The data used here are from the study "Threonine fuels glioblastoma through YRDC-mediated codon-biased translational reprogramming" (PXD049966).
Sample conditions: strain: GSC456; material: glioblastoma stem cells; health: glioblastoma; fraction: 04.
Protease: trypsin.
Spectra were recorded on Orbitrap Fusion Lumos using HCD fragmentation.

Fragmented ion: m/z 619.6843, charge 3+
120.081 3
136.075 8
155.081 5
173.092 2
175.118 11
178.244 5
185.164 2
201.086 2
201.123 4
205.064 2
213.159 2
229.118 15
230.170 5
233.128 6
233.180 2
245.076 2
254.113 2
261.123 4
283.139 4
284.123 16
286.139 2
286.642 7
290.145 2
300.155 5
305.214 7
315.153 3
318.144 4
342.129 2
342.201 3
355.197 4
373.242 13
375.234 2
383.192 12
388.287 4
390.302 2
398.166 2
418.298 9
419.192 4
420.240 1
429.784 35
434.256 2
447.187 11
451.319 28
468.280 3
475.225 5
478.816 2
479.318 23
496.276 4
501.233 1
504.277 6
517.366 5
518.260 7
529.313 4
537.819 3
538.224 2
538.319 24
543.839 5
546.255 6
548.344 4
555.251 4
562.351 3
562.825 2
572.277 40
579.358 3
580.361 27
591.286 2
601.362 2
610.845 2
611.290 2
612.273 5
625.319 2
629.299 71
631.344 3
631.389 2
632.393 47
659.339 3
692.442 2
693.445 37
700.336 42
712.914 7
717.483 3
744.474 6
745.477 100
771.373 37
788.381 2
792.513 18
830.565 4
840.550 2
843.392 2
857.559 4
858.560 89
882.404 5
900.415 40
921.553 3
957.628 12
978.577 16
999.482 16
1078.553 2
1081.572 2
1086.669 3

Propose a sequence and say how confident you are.
(+304.21)-IVDLLVEAAGPGQDR, probability 0.99

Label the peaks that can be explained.
175.118: y1, 290.145: y2, 475.225: y4, 572.277: y5, 286.642: y5^2, 629.299: y6, 315.153: y6^2, 700.336: y7, 771.373: y8, 900.415: y9, 999.482: y10, 418.298: b1, 517.366: b2, 632.393: b3, 745.477: b4, 858.560: b5, 957.628: b6, 1086.669: b7, 555.251: y5-17, 611.290: y6-18, 612.273: y6-17, 882.404: y9-18, 840.550: b5-18, 390.302: a1, 717.483: a4, 830.565: a5, 155.081: int. GP, 173.092: int. EA-28, 185.164: int. LV-28, 201.086: int. EA, 201.123: int. DL-28, 213.159: int. LV, 229.118: int. DL, 283.139: int. PGQ, 300.155: int. VEA, 342.201: int. DLL, 398.166: int. PGQD, 305.214: tag ion

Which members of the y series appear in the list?
y1, y2, y4, y5, y6, y7, y8, y9 and y10.

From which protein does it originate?
Cytosolic endo-beta-N-acetylglucosaminidase (ENGASE, Q8NFI3), residues 697 to 711.

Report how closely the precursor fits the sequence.
Since the calculated m/z is 619.6849, the error works out to -0.9 ppm.